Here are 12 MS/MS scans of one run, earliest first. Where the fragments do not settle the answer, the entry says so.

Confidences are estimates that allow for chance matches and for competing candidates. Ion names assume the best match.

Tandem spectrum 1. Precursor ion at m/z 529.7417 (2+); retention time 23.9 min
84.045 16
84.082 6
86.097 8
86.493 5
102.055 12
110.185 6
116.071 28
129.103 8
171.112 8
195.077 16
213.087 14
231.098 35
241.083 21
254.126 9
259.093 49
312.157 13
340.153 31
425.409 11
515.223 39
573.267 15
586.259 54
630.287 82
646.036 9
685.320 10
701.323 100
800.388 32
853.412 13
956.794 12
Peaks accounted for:
  84.045 E-H2O immonium
  102.055 a1
  116.071 y1
  171.112 VA internal
  213.087 y2-H2O
  231.098 y2
  241.083 b2-H2O
  259.093 b2
  340.153 b3-H2O
  573.267 y5
  630.287 y6
  701.323 y7
  800.388 y8
Match: EEVAGGREDP
Reliability: 98%
Molecular formula: C42H67N13O19
Precursor error: +1.2 ppm
From protein: Ameloblastin (AMBN, Q9NP70)
Location: 263-272
Organism: Homo sapiens
Precursor neutral mass: 1057.469 Da

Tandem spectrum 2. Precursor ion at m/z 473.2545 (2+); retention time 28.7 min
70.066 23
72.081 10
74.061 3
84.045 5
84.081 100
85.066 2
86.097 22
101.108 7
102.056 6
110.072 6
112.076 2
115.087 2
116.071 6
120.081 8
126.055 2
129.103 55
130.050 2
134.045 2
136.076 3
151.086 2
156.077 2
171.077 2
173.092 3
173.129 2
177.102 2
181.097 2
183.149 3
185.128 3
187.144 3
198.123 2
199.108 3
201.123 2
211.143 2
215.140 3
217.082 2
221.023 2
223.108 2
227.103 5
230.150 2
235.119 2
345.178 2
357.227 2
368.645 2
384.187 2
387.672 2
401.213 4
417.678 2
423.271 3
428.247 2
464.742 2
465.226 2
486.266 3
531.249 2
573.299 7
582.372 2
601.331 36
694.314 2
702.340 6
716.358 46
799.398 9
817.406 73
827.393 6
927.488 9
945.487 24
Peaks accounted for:
  70.066 P immonium
  74.061 T immonium
  84.045 E-H2O immonium
  84.081 K-NH3 immonium
  86.097 L/I immonium
  101.108 a1
  102.056 E immonium
  116.071 y1
  173.129 SL-CO internal
  201.123 SL internal
  217.082 TD internal
  227.103 y2-H2O
  230.150 b2
  345.178 b3
  357.227 SLR internal
  384.187 y3-NH3
  401.213 y3
  464.742 precursor-NH3²⁺
  486.266 SLRE internal
  601.331 y5
  716.358 y6
  799.398 y7-H2O
  817.406 y7
Match: KTDSLREP
Reliability: 95%
Molecular formula: C39H68N12O15
Precursor error: +1.8 ppm
From protein: Odontogenic ameloblast-associated protein (ODAM, A1E959)
Location: 272-279
Organism: Homo sapiens
Precursor neutral mass: 944.494 Da

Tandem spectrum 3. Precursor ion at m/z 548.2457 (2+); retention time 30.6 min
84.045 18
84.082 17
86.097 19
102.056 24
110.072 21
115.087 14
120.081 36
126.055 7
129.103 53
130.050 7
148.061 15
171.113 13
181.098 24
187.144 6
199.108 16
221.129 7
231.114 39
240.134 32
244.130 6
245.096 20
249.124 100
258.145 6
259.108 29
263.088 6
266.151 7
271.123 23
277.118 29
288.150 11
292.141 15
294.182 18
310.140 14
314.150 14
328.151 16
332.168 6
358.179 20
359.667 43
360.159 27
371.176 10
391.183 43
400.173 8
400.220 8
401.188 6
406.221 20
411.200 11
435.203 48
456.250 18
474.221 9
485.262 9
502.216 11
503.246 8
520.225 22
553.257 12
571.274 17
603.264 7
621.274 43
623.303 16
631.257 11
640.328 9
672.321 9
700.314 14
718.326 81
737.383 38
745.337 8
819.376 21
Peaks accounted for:
  84.045 E-H2O immonium
  84.082 K-NH3 immonium
  102.056 a1
  120.081 F immonium
  130.050 y1-H2O
  148.061 y1
  171.113 TP-CO internal
  181.098 TP-H2O internal
  199.108 TP internal
  240.134 EK-H2O internal
  244.130 KD internal
  249.124 a2
  258.145 EK internal
  259.108 b2-H2O
  263.088 y2
  277.118 b2
  310.140 PTE-H2O internal
  328.151 PTE internal
  359.667 y6²⁺
  360.159 b3-H2O
  391.183 y3
  401.188 y7-H2O²⁺
  474.221 TEKD internal
  502.216 y4-H2O
  520.225 y4
  571.274 PTEKD internal
  603.264 y5-H2O
  621.274 y5
  700.314 y6-H2O
  718.326 y6
  819.376 y7
Match: EFTPTEKDE
Reliability: 99%
Molecular formula: C47H70N10O20
Precursor error: +0.1 ppm
From protein: Beta-2-microglobulin (B2M, P61769)
Location: 89-97
Organism: Homo sapiens
Precursor neutral mass: 1094.477 Da

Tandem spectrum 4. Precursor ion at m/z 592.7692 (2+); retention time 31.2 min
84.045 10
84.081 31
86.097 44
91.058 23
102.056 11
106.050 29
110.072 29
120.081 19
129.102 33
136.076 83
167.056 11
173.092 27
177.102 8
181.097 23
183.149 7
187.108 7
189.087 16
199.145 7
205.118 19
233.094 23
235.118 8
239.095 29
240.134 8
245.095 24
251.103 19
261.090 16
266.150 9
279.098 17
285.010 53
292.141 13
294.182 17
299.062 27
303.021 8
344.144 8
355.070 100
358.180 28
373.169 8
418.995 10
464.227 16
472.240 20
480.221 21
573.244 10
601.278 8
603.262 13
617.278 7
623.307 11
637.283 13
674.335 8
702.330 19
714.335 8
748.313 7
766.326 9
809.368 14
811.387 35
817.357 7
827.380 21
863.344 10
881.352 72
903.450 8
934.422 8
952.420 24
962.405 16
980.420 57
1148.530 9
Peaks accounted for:
  84.045 E-H2O immonium
  84.081 K-NH3 immonium
  102.056 E immonium
  106.050 y1
  136.076 Y immonium
  187.108 y2-H2O
  205.118 y2
  251.103 a2
  261.090 b2-H2O
  279.098 b2
  344.144 EDV internal
  472.240 KEDV internal
  637.283 b5
  748.313 b6-H2O
  766.326 b6
  863.344 b7-H2O
  881.352 b7
  962.405 b8-H2O
  980.420 b8
Match: YDTEKEDVVS
Reliability: 95%
Molecular formula: C50H77N11O22
Precursor error: -0.5 ppm
From protein: Matrix metalloproteinase-20 (MMP20, O60882)
Location: 464-473
Organism: Homo sapiens
Precursor neutral mass: 1183.524 Da

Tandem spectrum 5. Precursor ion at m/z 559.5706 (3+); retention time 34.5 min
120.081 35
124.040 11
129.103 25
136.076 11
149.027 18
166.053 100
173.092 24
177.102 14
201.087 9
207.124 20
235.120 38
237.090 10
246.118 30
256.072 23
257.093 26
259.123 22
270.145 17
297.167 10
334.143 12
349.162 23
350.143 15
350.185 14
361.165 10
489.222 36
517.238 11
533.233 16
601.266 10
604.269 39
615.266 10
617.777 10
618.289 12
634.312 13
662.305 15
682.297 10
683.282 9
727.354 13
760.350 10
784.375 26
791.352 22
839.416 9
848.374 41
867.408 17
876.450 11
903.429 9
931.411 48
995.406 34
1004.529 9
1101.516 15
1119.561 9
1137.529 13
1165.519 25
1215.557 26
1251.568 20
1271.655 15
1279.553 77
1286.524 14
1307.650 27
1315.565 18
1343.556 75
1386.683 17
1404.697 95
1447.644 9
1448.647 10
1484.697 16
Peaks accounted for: nothing assigned
Match: unidentified
Precursor neutral mass: 1675.690 Da

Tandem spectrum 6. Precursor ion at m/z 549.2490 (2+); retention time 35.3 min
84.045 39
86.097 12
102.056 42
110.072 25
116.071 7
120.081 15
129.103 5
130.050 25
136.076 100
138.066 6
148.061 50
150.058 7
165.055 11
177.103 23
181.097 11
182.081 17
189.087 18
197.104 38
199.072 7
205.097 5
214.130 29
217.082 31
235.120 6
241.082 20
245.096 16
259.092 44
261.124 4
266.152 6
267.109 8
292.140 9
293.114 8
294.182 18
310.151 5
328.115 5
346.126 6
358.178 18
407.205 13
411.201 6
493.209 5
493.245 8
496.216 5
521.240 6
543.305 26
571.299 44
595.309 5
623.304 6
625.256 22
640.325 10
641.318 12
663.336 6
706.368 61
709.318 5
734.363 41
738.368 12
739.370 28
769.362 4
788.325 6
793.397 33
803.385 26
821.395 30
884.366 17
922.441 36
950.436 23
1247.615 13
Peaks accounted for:
  84.045 E-H2O immonium
  102.056 E immonium
  130.050 y1-H2O
  136.076 Y immonium
  148.061 y1
  197.104 b2-NH3
  214.130 b2
  259.092 y2-H2O
  346.126 y3-H2O
  358.178 PPY internal
  411.201 b7²⁺
  521.240 PPYY internal
  543.305 a5
  571.299 b5
  706.368 a6
  734.363 b6
  793.397 a7
  803.385 b7-H2O
  821.395 b7
  884.366 y7
  922.441 a8
  950.436 b8
Match: GRPPYYSEE
Reliability: 85%
Molecular formula: C49H68N12O17
Precursor error: +0.8 ppm
From protein: Enamelin (ENAM, Q9NRM1)
Location: 210-218
Organism: Homo sapiens
Precursor neutral mass: 1096.483 Da

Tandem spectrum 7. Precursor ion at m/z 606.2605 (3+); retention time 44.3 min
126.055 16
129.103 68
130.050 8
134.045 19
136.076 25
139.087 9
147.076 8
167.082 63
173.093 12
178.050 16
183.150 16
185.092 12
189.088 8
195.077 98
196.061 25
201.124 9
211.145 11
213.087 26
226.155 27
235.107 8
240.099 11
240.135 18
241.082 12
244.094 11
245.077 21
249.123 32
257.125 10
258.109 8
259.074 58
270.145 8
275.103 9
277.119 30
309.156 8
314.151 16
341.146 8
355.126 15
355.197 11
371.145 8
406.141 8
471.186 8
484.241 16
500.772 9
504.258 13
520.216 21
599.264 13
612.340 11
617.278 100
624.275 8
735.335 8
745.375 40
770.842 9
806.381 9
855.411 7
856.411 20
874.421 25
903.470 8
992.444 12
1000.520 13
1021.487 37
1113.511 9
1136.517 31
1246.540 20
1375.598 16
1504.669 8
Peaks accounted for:
  134.045 y1
  213.087 b2-CH4SO
  245.077 y2-H2O
  259.074 b2-H2O
  355.197 EKP internal
  406.141 b3-H2O
  484.241 PKEE internal
  599.264 y5-H2O
  617.278 y5
  624.275 y10-NH3²⁺
  745.375 y6
  770.842 y12²⁺
  856.411 y7-H2O
  874.421 y7
  1021.487 y8
  1136.517 y9
  1375.598 y11-H2O
Match: EM[Oxidation]FEQDFEKPKEED
Reliability: 99%
Molecular formula: C78H113N17O31S
Precursor error: +4.8 ppm
From protein: Enamelin (ENAM, Q9NRM1)
Location: 218-231
Organism: Homo sapiens
Precursor neutral mass: 1815.760 Da

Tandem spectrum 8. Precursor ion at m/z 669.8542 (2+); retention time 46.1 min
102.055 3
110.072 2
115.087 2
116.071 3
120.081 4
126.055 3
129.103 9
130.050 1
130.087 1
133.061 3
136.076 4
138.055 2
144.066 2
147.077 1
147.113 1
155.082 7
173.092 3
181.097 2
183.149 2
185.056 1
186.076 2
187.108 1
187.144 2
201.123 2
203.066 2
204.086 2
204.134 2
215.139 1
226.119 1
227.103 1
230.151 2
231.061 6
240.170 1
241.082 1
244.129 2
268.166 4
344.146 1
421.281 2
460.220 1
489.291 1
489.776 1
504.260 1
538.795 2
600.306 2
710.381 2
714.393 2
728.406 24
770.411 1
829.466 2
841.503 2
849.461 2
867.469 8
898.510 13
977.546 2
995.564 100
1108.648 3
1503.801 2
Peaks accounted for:
  129.103 y1-H2O
  130.087 y1-NH3
  147.113 y1
  155.082 PG internal
  187.108 y2-NH3
  203.066 a2
  204.134 y2
  231.061 b2
  268.166 IPG internal
  344.146 b3
  489.776 y10-NH3²⁺
  728.406 y7
  898.510 y9
  977.546 y10-H2O
  995.564 y10
  1108.648 y11
Match: DDIPGLPRSPSGK
Reliability: 98%
Molecular formula: C57H95N17O20
Precursor error: -0.1 ppm
From protein: Ameloblastin (AMBN, Q9NP70)
Location: 359-371
Organism: Homo sapiens
Precursor neutral mass: 1337.694 Da

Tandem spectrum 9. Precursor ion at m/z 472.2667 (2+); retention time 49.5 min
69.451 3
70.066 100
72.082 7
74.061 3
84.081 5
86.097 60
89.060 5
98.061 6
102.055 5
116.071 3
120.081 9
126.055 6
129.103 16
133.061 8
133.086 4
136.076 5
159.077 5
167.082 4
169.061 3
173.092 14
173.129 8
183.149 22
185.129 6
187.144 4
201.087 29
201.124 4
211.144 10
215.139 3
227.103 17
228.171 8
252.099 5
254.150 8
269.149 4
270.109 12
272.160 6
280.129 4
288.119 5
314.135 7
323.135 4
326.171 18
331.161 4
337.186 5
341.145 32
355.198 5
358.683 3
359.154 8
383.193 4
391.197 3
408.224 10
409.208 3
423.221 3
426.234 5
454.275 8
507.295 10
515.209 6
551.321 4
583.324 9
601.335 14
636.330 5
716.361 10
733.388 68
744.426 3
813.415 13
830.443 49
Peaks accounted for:
  70.066 P immonium
  72.082 V immonium
  86.097 L/I immonium
  120.081 F immonium
  183.149 a2
  211.144 b2
  228.171 y2
  337.186 b4-H2O
  355.198 b4
  391.197 GSVF internal
  583.324 b6-H2O
  601.335 b6
  716.361 b7
  733.388 y7
  813.415 b8
  830.443 y8
Match: LPGSVFDPI-[Amidated]
Reliability: 90%
Other candidates: IPPEVKFN (confidence 5%)
More than one sequence is compatible with the scan.
Molecular formula: C45H70N10O12
Precursor error: +1.5 ppm
From protein: Bromodomain-containing protein 4 (BRD4, O60885)
Location: 812-820
Organism: Homo sapiens
Precursor neutral mass: 942.519 Da

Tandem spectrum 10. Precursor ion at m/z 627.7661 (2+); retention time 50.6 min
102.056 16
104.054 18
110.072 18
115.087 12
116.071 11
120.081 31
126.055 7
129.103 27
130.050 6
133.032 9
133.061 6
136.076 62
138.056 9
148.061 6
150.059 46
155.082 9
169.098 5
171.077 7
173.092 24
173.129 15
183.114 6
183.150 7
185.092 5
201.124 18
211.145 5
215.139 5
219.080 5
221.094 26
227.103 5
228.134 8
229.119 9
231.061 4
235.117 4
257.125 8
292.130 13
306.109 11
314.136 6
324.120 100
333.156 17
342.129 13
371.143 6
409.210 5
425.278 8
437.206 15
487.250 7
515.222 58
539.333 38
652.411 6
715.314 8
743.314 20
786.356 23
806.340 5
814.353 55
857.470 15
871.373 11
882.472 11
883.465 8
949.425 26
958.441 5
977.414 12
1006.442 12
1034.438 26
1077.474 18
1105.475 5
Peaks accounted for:
  102.056 E immonium
  104.054 M immonium
  136.076 Y immonium
  150.059 y1
  221.094 y2
  292.130 AYG internal
  324.120 EDP-H2O internal
  342.129 EDP internal
  515.222 b5
  743.314 b7
  786.356 a8
  814.353 b8
  949.425 a9
  977.414 b9
  1006.442 a10
  1034.438 b10
  1077.474 a11
  1105.475 b11
Match: GGREDPMAYGAM
Reliability: 98%
Molecular formula: C51H79N15O18S2
Precursor error: +0.6 ppm
From protein: Ameloblastin (AMBN, Q9NP70)
Location: 267-278
Organism: Homo sapiens
Precursor neutral mass: 1253.518 Da

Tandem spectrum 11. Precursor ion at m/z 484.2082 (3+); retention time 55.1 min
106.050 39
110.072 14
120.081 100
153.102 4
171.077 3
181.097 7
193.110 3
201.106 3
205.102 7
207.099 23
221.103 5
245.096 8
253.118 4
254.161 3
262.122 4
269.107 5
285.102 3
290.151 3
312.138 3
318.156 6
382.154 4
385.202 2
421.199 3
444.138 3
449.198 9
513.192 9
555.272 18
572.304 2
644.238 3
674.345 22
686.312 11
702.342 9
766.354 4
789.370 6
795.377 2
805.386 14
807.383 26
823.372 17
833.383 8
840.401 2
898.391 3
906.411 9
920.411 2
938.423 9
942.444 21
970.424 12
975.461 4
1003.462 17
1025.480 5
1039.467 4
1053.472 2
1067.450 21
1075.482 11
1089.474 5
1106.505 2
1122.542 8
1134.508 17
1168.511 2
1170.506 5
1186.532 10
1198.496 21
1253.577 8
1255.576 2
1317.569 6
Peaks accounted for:
  106.050 y1
  120.081 F immonium
  382.154 y3
  513.192 y4
  644.238 y5
  702.342 b7-H2O
  789.370 b8-H2O
  807.383 b8
  920.411 b9-H2O
  938.423 b9
  1198.496 b11-H2O
Match: VTICSCISMMFES
Reliability: 50%
Precursor neutral mass: 1449.603 Da

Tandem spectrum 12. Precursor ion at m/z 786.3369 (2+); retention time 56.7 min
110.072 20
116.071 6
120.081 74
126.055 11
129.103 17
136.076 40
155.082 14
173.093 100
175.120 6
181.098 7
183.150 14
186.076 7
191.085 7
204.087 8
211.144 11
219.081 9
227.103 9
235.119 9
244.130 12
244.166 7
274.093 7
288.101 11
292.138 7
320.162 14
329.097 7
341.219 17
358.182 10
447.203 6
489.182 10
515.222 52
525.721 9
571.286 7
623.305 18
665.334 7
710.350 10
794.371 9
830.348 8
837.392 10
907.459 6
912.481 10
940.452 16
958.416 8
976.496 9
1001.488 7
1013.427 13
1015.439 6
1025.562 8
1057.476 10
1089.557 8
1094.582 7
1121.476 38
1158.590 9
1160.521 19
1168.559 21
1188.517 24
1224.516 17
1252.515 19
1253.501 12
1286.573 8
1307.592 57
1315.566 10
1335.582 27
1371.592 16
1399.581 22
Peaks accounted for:
  120.081 F immonium
  136.076 Y immonium
  155.082 y2-H2O
  173.093 y2
  320.162 y3
  515.222 b5
  525.721 b10²⁺
  830.348 b8
  1057.476 b11-CH4SO
  1121.476 b11
  1188.517 b12-CH4SO
  1224.516 a12
  1252.515 b12
  1335.582 b13-CH4SO
  1371.592 a13
  1399.581 b13
Match: GGREDPM[Oxidation]AYGAMFPG
Reliability: 90%
Molecular formula: C67H98N18O22S2
Precursor error: +3.1 ppm
From protein: Ameloblastin (AMBN, Q9NP70)
Location: 267-281
Organism: Homo sapiens
Precursor neutral mass: 1570.659 Da

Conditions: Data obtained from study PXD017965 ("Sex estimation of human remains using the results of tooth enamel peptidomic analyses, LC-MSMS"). Species: Homo sapiens. The study tests whether LC-MS/MS peptidomics of tooth enamel can estimate the sex of human remains by detecting X- and Y-chromosome amelogenin peptides. Teeth from 23 individuals of different archaeological age, preservation state and tooth generation (deciduous and permanent) were acid-etched and analysed. Two teeth were etched three times in succession; the others were etched once. Sample conditions: material: tooth enamel (archaeological remains). Sample preparation did not include digestion with a protease. MS instrument: Q Exactive.